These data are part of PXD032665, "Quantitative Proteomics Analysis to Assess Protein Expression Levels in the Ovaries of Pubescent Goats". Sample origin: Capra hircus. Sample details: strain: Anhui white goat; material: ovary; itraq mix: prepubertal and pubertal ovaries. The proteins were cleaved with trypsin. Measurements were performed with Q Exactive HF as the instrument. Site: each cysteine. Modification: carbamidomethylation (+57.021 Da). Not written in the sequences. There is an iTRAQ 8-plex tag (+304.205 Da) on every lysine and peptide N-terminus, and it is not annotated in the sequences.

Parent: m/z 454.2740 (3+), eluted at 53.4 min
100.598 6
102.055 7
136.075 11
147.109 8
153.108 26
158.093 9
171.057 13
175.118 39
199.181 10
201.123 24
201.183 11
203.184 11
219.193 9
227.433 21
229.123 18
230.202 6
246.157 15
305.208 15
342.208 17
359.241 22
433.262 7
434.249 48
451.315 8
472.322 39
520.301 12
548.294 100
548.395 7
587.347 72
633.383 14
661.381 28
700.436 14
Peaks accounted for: 175.118 y_1; 246.157 y_2; 359.241 y_3; 472.322 y_4; 587.347 y_5; 700.436 y_6; 434.249 b_1; 548.294 b_2; 661.381 b_3; 158.093 y_1-17; 342.208 y_3-17; 520.301 a_2; 633.383 a_3; 102.055 imm E
Proposed peptides:
  ENLIDIIAR [confident]
Modified residues: only the fixed ones; Precursor error: -2.0 ppm; Explained intensity: 68%; Bonds covered: 8 of 8; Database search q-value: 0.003; Measured neutral mass: 1359.800 Da